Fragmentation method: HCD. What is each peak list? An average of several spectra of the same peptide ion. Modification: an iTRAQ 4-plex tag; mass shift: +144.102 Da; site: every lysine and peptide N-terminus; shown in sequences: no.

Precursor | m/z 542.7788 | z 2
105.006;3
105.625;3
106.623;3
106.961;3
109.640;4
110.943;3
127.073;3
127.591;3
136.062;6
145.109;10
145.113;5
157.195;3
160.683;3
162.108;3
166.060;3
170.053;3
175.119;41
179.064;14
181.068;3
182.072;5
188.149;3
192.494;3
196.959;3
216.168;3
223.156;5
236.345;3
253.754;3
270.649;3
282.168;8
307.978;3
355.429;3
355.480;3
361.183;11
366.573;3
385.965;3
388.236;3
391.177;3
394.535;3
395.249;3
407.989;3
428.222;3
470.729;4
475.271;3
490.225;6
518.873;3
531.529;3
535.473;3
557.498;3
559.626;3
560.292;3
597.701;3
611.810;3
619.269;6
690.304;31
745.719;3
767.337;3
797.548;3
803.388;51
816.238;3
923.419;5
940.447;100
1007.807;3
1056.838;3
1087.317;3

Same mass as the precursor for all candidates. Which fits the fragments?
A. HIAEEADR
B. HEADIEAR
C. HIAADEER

A fits best.

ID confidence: secure, 99%
Ion assignments: intact tag = 145.109 | y1+ = 175.119 | b1+ = 282.168 | y3+ = 361.183 | b2+ = 395.249 | y4+ = 490.225 | y5+ = 619.269 | y6+ = 690.304 | y7+ = 803.388